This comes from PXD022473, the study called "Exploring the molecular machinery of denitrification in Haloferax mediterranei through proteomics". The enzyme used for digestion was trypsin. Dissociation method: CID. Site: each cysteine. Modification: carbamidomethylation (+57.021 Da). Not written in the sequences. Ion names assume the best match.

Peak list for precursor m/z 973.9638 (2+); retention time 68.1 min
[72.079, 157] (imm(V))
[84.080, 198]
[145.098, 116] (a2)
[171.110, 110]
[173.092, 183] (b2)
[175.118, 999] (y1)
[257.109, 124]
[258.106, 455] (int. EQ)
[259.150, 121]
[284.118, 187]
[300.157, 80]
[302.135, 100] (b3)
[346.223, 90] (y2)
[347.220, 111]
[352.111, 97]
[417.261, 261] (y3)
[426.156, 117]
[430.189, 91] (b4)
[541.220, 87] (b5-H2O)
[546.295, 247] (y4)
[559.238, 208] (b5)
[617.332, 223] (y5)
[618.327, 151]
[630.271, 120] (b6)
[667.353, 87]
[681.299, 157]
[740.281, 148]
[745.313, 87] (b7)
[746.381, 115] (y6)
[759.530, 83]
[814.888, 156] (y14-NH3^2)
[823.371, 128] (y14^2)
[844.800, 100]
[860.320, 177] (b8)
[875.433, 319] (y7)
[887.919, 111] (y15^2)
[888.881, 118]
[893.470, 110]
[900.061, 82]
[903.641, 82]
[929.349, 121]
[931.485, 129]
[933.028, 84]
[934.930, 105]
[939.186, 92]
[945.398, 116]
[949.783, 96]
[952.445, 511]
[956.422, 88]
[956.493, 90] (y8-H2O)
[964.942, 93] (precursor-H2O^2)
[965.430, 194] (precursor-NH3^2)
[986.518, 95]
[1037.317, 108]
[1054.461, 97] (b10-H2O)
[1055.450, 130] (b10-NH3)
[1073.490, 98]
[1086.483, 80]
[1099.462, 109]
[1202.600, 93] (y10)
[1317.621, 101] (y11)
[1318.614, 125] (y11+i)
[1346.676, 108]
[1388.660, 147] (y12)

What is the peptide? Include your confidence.
* TAEQEADDIVEEAEAK[Carbamyl]R (90%)

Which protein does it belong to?
ATP synthase subunit H (atpH, I3R1C5), residues 12 to 28.